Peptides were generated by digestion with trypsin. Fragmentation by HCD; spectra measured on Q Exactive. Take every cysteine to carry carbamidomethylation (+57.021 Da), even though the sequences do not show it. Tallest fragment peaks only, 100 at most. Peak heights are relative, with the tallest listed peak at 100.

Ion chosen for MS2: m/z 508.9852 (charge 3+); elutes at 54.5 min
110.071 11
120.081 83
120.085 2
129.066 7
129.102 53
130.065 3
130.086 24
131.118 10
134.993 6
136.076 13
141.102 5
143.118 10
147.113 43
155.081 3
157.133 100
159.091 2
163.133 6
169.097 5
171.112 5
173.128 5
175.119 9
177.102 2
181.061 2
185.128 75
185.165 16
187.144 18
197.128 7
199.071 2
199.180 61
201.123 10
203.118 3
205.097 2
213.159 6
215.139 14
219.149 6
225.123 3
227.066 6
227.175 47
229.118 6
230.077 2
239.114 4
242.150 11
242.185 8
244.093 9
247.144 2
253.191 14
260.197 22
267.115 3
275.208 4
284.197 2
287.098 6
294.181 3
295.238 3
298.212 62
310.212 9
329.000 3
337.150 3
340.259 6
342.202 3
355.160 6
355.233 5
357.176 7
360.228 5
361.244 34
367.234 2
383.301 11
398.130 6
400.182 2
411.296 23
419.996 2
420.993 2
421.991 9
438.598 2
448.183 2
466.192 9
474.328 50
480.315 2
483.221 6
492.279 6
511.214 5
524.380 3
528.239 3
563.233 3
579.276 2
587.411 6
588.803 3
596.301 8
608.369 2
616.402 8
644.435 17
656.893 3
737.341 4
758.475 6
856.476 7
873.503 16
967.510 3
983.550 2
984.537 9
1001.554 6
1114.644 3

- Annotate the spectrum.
  147.113: y1; 260.197: y2; 361.244: y3; 474.328: y4; 587.411: y5; 644.435: y6; 758.475: y7; 873.503: y8; 1001.554: y9; 1114.644: y10; 185.128: b2; 298.212: b3; 411.296: b4; 524.380: b5; 129.102: y1-H2O; 130.086: y1-NH3; 242.185: y2-H2O; 856.476: y8-NH3; 983.550: y9-H2O; 984.537: y9-NH3; 492.279: y9-H2O++; 157.133: a2; 383.301: a4; 143.118: int GI-CO; 171.112: int GI; 187.144: int IT-CO; 197.128: int IT-H2O; 199.180: int LL-CO; 215.139: int IT; 227.175: int LL; 230.077: int DN; 242.150: int LQ; 244.093: int QD; 284.197: int GII; 287.098: int DNG; 340.259: int LLL; 355.233: int LLQ; 357.176: int LQD; 400.182: int DNGI

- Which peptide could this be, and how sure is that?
  ALLLLQDNGIITLK
Match confidence: secure
Not ruled out: none